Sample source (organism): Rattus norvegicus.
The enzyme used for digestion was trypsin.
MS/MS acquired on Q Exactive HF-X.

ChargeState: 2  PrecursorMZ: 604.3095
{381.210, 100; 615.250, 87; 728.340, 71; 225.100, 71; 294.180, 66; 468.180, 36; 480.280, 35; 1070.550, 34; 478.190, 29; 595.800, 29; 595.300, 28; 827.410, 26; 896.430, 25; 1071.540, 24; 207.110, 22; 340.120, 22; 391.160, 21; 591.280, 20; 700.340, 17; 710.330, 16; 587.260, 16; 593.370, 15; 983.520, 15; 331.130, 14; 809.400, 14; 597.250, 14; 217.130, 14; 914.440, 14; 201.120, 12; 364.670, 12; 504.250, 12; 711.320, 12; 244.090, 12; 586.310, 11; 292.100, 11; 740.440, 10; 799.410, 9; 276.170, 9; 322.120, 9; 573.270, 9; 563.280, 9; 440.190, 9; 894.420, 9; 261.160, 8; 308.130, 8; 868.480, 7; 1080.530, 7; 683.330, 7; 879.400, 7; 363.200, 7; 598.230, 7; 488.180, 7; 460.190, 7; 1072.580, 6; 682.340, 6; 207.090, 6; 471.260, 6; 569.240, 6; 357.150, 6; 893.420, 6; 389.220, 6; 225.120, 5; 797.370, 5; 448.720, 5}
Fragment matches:
y2 +FK 294.180
y3 +S 381.210
y4 +V 480.280
y5 +L 593.370
y6 +F 740.440
y7 +Q 868.480
y8 +D 983.520
y9 +S 1070.550
b2 +HS 225.100
b3 +D 340.120
b4 +Q 468.180
b5 +F 615.250
b5++ 308.130
b6 +L 728.340
b6++ 364.670
b7 +V 827.410
b8 +S 914.440
y2-H2O 276.170
y3-H2O 363.200
b2-H2O 207.090
b3-H2O 322.120
b5-H2O 597.250
b5-NH3 598.230
b6-H2O 710.330
b6-NH3 711.320
b7-H2O 809.400
b8-H2O 896.430
b8-H2O++ 448.720
a4 440.190
a5 587.260
a6 700.340
a7 799.410
precursor-H2O++ 595.300
precursor-NH3++ 595.800
int. DQ 244.090
int. FL 261.160
int. QFL 389.220
int. DQF 391.160
int. SDQF 478.190
Possible peptides:
1. HSDQFLVSFK (high, 99%)
Modified residues: none
Elemental formula: C56H82N14O16
Calculated monoisotopic mass: 1206.6033 Da
Explained intensity: 79%
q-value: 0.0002
Neutral mass: 1206.604 Da